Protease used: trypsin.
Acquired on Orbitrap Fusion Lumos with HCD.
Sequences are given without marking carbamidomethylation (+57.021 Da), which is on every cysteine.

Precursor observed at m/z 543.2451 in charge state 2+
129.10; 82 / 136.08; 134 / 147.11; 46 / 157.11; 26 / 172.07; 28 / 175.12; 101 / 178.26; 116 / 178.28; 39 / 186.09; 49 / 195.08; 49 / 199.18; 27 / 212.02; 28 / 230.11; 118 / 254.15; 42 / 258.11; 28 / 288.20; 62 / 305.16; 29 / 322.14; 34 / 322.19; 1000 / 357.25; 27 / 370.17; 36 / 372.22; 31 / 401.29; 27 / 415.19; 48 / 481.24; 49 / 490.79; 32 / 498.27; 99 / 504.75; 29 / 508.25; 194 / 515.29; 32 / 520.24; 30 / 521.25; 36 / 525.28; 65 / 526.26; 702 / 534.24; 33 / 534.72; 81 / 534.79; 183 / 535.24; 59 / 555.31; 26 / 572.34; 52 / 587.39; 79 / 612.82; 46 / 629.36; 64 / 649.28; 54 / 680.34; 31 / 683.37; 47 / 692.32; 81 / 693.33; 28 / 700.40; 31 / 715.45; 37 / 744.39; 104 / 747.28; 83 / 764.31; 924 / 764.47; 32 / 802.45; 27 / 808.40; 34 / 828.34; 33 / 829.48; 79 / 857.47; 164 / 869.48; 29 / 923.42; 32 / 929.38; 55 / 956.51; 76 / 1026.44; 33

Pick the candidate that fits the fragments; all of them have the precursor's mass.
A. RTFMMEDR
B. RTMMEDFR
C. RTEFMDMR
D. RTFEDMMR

B, that is, RTMMEDFR. b and y ions matched: 3 for A, 7 for B, 3 for C and 3 for D.

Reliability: 0.99
Annotated peaks: y1-H2O = 157.11, y1 = 175.12, y2-NH3 = 305.16, y2 = 322.19, b4 = 520.24, parent-H2O++ = 534.24, b5 = 649.28, b6-NH3 = 747.28, b6 = 764.31, y6 = 828.34, y7 = 929.38